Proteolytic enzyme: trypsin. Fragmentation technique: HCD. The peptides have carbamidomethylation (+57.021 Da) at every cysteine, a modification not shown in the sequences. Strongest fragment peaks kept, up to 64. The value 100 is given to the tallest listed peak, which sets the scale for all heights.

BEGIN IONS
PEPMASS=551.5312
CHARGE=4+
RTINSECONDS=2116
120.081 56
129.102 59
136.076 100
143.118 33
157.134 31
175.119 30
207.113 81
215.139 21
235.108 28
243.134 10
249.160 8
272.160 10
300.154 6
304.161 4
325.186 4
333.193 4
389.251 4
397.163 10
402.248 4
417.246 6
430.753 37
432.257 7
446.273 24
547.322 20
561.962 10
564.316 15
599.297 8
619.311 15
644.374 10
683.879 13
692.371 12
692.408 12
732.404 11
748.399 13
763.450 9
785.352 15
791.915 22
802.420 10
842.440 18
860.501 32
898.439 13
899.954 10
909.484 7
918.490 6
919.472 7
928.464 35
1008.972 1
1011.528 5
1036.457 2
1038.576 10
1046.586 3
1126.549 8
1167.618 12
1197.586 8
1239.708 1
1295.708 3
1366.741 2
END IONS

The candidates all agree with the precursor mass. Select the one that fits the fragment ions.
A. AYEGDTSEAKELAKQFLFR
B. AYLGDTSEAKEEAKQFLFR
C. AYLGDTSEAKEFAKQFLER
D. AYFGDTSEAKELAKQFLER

Answer: C (AYLGDTSEAKEFAKQFLER).

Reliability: firm, 99%
Ions assigned: 120.081 imm(F), 136.076 imm(Y), 175.119 y1, 207.113 a2, 215.139 internal LE-CO, 235.108 b2, 243.134 internal LE, 304.161 y2, 417.246 y3, 561.962 y14³⁺, 564.316 y4, 619.311 y16³⁺, 683.879 y11²⁺, 692.371 y5, 748.399 y12²⁺, 791.915 y13²⁺, 842.440 y14²⁺, 899.954 y15²⁺, 928.464 y16²⁺, 1038.576 y8, 1167.618 y9, 1295.708 y10, 1366.741 y11